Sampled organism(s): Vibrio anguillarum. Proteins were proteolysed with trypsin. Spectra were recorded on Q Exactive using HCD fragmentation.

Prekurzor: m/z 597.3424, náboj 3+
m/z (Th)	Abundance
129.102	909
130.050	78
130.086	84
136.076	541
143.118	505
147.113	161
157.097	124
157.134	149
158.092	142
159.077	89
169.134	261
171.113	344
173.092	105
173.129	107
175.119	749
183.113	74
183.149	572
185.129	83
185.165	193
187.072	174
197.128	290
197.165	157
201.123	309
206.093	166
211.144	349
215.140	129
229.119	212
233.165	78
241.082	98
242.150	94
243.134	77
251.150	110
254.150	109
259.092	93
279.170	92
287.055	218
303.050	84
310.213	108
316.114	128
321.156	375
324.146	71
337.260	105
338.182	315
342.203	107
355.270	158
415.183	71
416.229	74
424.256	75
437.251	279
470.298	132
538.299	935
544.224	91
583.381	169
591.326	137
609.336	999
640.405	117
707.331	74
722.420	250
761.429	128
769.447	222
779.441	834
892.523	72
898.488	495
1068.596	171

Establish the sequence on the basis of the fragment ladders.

With m/z 597.3424 and charge 3+, the precursor has a neutral mass of 1789.005 Da.

The y-ion series, read from the C-terminus, with a start of 19.018 (water plus a proton):
y1 175.119: +156.101 = R
y2 338.182: +163.063 = Y
y3 437.251: +99.069 = V
y4 538.299: +101.048 = T
y5 609.336: +71.037 = A
y6 722.420: +113.084 = L/I
y7 779.441: +57.021 = G
y8 892.523: +113.082 = L/I
Taking the last y ion from MH+ leaves 897.49 = residues not identified by this step

b ions, from the N-terminus, starting at a proton (1.007):
b ion 355.270: +354.263 = residues not identified by this step
b ion 470.298: +115.028 = D
b ion 583.381: +113.083 = L/I
b ion 640.405: +57.024 = G
b ion 769.447: +129.042 = E
b ion 898.488: +129.041 = E
b ion 1068.596: +170.108 = possibly A + V, or G + L/I (order not shown)

The steps fix <354.263>DLGEELGLATVYR, where a mass stands for residues that they leave open. Mass does not tell L from I, so L stands for either.

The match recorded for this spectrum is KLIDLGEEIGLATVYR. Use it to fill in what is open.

KLI weighs 354.263, for the gap of 354.263.
Calculated mass 1788.999 Da; observed 1789.005 Da.

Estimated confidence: firm
What each peak is: 609.336 y5, 538.299 y4, 779.441 y7, 175.119 y1, 136.076 immonium Y, 143.118 int(LG-CO), 898.488 b8, 321.156 y2-NH3, 171.113 int(LG), 338.182 y2, 201.123 int(TV), 437.251 y3, 169.134 b3-H2O 2+, 722.420 y6, 769.447 b7, 229.119 int(ID), 187.072 int(GE), 1068.596 b10, 583.381 b5, 355.270 b3, 157.134 int(LA-CO), 158.092 y1-NH3, 470.298 b4, 215.140 int(EI-CO), 316.114 int(GEE), 761.429 y7-H2O, 640.405 b6, 173.129 int(TV-CO), 342.203 int(LID), 173.092 int(AT), 337.260 b3-H2O, 241.082 int(EE-H2O), 242.150 int(GLA), 259.092 int(EE), 159.077 int(GE-CO), 185.129 int(LA), 243.134 int(EI), 183.113 int(TV-H2O), 892.523 y8, 415.183 int(DLGE)